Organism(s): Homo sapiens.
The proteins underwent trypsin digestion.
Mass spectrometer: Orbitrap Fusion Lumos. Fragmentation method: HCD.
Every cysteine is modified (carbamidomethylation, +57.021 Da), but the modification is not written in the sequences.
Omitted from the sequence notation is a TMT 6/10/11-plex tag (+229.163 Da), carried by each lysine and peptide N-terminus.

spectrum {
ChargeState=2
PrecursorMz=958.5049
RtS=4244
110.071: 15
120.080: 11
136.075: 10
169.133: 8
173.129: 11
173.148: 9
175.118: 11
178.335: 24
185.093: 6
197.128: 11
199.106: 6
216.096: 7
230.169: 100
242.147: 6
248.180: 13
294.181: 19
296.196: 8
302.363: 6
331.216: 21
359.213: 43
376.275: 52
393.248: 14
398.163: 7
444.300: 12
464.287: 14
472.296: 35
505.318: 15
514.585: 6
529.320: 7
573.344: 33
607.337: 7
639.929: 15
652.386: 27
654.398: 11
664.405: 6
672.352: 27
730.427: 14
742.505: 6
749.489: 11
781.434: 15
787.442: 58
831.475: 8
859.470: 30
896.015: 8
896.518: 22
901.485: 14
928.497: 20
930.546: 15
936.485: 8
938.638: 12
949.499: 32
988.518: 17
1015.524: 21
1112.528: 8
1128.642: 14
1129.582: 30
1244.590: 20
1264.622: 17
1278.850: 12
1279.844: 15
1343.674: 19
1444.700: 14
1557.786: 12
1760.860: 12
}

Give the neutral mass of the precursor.
1914.995 Da, from (m/z − 1.00728) × 2.

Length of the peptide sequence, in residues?
A total of 12 residues.

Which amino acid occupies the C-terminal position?
Lysine, K.

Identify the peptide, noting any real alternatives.
#1 ELTVDNSFEFEK | confident

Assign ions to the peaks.
* 376.275 = y1
* 505.318 = y2
* 652.386 = y3
* 781.434 = y4
* 928.497 = y5
* 1015.524 = y6
* 1129.582 = y7
* 1244.590 = y8
* 1343.674 = y9
* 1444.700 = y10
* 1557.786 = y11
* 359.213 = b1
* 472.296 = b2
* 573.344 = b3
* 787.442 = b5
* 901.485 = b6
* 988.518 = b7
* 1264.622 = b9
* 1112.528 = y7-NH3
* 654.398 = b4-H2O
* 331.216 = a1
* 444.300 = a2
* 949.499 = precursor-H2O 2+
* 120.080 = imm F
* 230.169 = whole tag